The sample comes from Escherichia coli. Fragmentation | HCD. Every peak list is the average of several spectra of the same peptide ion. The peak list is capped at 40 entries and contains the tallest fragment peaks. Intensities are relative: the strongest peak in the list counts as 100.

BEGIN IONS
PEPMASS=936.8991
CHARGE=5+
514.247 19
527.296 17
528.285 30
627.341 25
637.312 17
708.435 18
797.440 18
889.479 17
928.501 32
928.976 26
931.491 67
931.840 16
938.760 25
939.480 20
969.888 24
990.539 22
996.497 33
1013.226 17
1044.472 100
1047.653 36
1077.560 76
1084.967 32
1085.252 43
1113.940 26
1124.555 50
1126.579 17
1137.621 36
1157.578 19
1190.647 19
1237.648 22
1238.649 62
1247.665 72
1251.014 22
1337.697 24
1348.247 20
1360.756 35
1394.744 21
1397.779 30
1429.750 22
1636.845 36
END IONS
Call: KTAAATTASQPEIASGSAMIVDLNTNKVIYSNHPDLVRPIASISK (prob. 0.60)
What each peak is: 931.840 is y(25)^3+; 1013.226 is y(27)^3+; 1113.940 is y(31)^3+; 1137.621 is y(32)^3+; 931.491 is b(10); 1157.578 is b(12); 1237.648 is b(36)^3+; 527.296 is b(6)-NH3; 627.341 is b(7)-H2O